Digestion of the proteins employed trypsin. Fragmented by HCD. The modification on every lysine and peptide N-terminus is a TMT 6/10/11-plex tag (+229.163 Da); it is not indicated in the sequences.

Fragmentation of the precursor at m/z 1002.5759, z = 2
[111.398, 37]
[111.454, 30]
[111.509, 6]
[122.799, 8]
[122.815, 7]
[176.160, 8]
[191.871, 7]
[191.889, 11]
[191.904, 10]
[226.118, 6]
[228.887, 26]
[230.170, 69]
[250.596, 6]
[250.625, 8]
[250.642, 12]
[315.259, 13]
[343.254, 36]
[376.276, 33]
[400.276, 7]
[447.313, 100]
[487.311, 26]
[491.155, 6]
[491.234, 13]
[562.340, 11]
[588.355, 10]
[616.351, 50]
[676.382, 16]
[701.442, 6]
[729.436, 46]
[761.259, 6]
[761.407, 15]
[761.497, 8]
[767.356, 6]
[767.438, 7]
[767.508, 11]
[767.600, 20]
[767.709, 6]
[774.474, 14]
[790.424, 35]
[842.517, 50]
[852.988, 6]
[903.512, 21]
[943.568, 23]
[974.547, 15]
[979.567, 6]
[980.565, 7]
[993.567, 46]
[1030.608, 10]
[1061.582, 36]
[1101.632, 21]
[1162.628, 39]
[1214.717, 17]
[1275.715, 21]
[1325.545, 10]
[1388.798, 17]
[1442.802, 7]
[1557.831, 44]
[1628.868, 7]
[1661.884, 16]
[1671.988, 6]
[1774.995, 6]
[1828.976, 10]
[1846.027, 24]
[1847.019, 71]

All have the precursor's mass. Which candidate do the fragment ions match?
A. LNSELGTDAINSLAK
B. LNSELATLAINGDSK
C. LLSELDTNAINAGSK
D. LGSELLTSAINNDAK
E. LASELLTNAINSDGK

D, peptide LGSELLTSAINNDAK. Matched b and y ions stand at 6 for A, 4 for B, 4 for C, 25 for D and 4 for E.

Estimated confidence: 0.99
Peaks accounted for: intact tag (230.170) | a1 (315.259) | b1 (343.254) | y1 (376.276) | b2 (400.276) | y2 (447.313) | b3 (487.311) | y3 (562.340) | a4 (588.355) | b4 (616.351) | y4 (676.382) | a5 (701.442) | b5 (729.436) | y5 (790.424) | b6 (842.517) | y6 (903.512) | b7 (943.568) | y7 (974.547) | parent-H2O 2+ (993.567) | b8 (1030.608) | y8 (1061.582) | b9 (1101.632) | y9 (1162.628) | b10 (1214.717) | y10 (1275.715) | y11 (1388.798) | b12 (1442.802) | b13 (1557.831) | b14 (1628.868) | y14 (1661.884)